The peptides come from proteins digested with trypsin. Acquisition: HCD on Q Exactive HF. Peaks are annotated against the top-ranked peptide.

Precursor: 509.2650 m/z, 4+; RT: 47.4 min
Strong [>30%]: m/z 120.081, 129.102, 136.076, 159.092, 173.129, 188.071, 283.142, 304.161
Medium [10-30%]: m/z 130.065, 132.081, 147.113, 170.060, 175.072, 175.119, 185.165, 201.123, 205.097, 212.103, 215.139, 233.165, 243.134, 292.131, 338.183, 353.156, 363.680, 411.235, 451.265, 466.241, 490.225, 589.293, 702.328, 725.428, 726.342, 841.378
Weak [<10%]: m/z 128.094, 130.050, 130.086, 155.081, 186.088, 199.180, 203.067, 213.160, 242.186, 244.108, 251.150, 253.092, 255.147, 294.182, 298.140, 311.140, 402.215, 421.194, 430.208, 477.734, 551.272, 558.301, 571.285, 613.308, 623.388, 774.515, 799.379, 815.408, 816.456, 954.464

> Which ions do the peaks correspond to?
175.119 (y1), 304.161 (y2), 490.225 (y4), 589.293 (y5), 363.680 (y6^2), 841.378 (y7), 421.194 (y7^2), 954.464 (y8), 477.734 (y8^2), 551.272 (y9^2), 213.160 (b2), 623.388 (b7), 571.285 (y5-H2O), 185.165 (a2), 186.088 (int GGA), 212.103 (int PGG), 283.142 (int PGGA), 430.208 (int PGGAF), 120.081 (Imm-F), 136.076 (Imm-Y)

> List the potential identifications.
VLKPGGAFYFIDHVADER [0.99]

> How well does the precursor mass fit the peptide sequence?
Calculated m/z: 509.2665; error: -3.0 ppm.

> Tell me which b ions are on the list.
b2 and b7.

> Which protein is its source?
Thiol methyltransferase 1A3 (Tmt1a3, G3X9G9), residues 163 to 180.

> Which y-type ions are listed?
y1, y2, y4, y5, y6, y7, y8 and y9.